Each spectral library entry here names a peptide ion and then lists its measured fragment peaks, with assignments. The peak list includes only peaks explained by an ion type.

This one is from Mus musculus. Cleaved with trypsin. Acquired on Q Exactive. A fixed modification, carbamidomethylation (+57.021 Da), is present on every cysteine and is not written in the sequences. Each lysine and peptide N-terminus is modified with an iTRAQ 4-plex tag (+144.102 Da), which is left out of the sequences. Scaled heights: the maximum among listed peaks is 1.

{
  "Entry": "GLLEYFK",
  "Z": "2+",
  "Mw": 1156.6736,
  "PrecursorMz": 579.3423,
  "x": [120.081,136.076,145.109,174.134,202.130,287.219,291.215,315.214,400.304,428.299,438.283,557.341,601.347,712.379,720.408,730.389,843.474,956.560],
  "intensity": [0.723,0.408,0.722,0.166,0.437,0.493,1.000,0.859,0.306,0.600,0.992,0.732,0.844,0.249,0.208,0.569,0.471,0.209],
  "annotation": ["imm(F)","imm(Y)","intact tag","a1","b1","a2","y1","b2","a3","b3","y2","b4","y3","y4-H2O","b5","y4","y5","y6"]
}
Estimated probability: 0.99

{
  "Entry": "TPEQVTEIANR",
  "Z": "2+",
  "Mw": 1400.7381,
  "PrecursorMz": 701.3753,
  "x": [145.108,158.092,175.119,199.108,218.161,227.103,231.097,246.157,272.135,315.214,343.171,344.181,355.161,360.199,454.229,472.253,473.283,555.276,600.312,602.322,684.316,692.864,699.378,703.374,802.442,911.458,912.486,913.476,929.470,930.500,1041.533,1059.543,1138.584,1139.570,1156.595],
  "intensity": [0.258,0.032,0.215,0.073,0.510,0.119,0.031,0.264,0.069,0.050,0.027,0.024,0.222,0.089,0.076,0.063,0.193,0.030,0.081,0.058,0.068,0.022,0.027,0.195,0.192,0.031,0.036,0.071,0.030,0.241,0.036,0.125,0.035,0.098,1.000],
  "annotation": ["intact tag","y1-NH3","y1","int PE-CO","a1","int PE","int TE","b1","y2-NH3","a2","y3-NH3","int TEI","int PEQ","y3","int PEQV","b3","y4","int PEQVT","b4","y5","int PEQVTE","parent-NH3++","b5","y6","y7","b7-H2O","y8-H2O","y8-NH3","b7","y8","y9-H2O","y9","y10-H2O","y10-NH3","y10"]
}
Estimated probability: 0.99

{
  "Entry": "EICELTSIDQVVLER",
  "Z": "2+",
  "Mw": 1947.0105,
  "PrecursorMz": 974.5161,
  "x": [145.108,158.092,175.119,243.134,244.093,246.157,274.152,287.135,290.081,304.161,316.151,343.161,357.178,359.242,387.236,400.219,403.165,417.197,417.245,442.231,444.209,516.314,519.272,547.267,615.382,648.316,676.310,725.433,726.415,743.442,789.394,841.443,858.466,872.430,890.448,959.464,971.555,1058.586,1159.632,1205.581,1272.713,1401.760,1561.792,1674.872],
  "intensity": [0.183,0.062,0.598,0.077,0.115,0.444,1.000,0.075,0.124,0.088,0.052,0.103,0.042,0.126,0.458,0.089,0.108,0.044,0.148,0.048,0.056,0.114,0.192,0.298,0.082,0.147,0.651,0.086,0.110,0.841,0.270,0.044,0.176,0.101,0.094,0.058,0.102,0.336,0.444,0.047,0.257,0.146,0.185,0.095],
  "annotation": ["intact tag","y1-NH3","y1","int EL","int DQ","a1","b1","y2-NH3","int CE","y2","int SID","int DQV","int IDQ","a2","b2","y3-NH3","int ICE","int TSID","y3","int DQVV","int SIDQ","y4","a3","b3","y5","a4","b4","y6-H2O","y6-NH3","y6","b5","y7-NH3","y7","b6-H2O","b6","b7-H2O","y8","y9","y10","b9","y11","y12","y13","y14"]
}
Estimated probability: 0.99

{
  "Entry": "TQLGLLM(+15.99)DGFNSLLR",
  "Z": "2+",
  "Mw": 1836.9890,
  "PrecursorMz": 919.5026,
  "x": [120.081,145.109,158.092,175.119,218.162,246.157,271.176,284.195,315.166,346.219,374.215,459.304,487.302,544.321,585.337,657.406,770.491,806.452,921.478,1004.515,1117.600,1287.706],
  "intensity": [0.262,0.461,0.111,0.453,0.186,0.220,0.116,0.082,0.083,0.106,0.371,0.141,0.265,0.498,0.101,0.271,0.109,1.000,0.164,0.195,0.277,0.339],
  "annotation": ["imm(F)","intact tag","y1-NH3","y1","a1","b1","y2-NH3","int LGL","int NSL","a2","b2","a3","b3","b4","y5-NH3","b5","b6","y7","y8","y9-CH4SO","y10-CH4SO","y12-CH4SO"]
}
Estimated probability: 0.99

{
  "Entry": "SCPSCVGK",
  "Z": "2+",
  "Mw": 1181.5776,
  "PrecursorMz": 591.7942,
  "x": [133.043,145.108,185.092,204.146,232.141,248.070,258.091,291.215,317.128,327.112,345.123,348.236,364.177,374.162,392.172,396.214,444.192,447.305,476.230,505.154,548.262,558.248,576.263,582.791,607.337,676.359,694.369,708.294,718.278,736.289,773.412,791.421,807.357,835.357,892.378,934.430,951.453],
  "intensity": [0.065,0.269,0.032,0.189,0.330,0.085,0.021,0.323,0.036,0.139,0.185,1.000,0.311,0.083,0.250,0.032,0.049,0.383,0.024,0.026,0.024,0.042,0.051,0.047,0.278,0.038,0.284,0.065,0.034,0.086,0.060,0.841,0.031,0.038,0.020,0.035,0.162],
  "annotation": ["imm(C(cam))","intact tag","int PS","a1","b1","int SC","int CP","y1","int CVG","int CPS-H2O","int CPS","y2","a2","b2-H2O","b2","y6++","int PSCV","y3","y7++","int CPSC","a4","b4-H2O","b4","parent-H2O++","y4","y5-H2O","y5","a5","b5-H2O","b5","y6-H2O","y6","a6","b6","b7","y7-NH3","y7"]
}
Estimated probability: 0.99

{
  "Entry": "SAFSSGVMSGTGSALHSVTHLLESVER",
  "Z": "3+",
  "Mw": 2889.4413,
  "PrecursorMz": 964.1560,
  "x": [104.053,110.071,120.081,145.109,175.119,204.146,225.098,232.141,251.150,275.184,303.178,422.252,450.247,490.262,519.267,537.278,619.304,624.310,663.322,681.333,732.386,752.403,780.400,845.474,911.440,980.462,982.531,998.476,1037.489,1083.578,1182.650,1251.668,1269.673,1406.740],
  "intensity": [0.192,0.907,0.382,0.421,0.771,0.196,0.190,0.444,0.203,0.125,0.352,0.540,0.619,0.403,0.274,0.190,0.136,0.151,0.328,0.789,0.562,0.248,1.000,0.624,0.348,0.160,0.464,0.161,0.211,0.872,0.467,0.157,0.643,0.275],
  "annotation": ["imm(M)","imm(H)","imm(F)","intact tag","y1","a1","int HS","b1","int LH","a2","b2","a3","b3","y4","b4-H2O","b4","y5","b5","b6-H2O","b6","y6","a7","b7","y7","b8","b9-H2O","y8","b9","b10-H2O","y9","y10","y11-H2O","y11","y12"]
}
Estimated probability: 0.99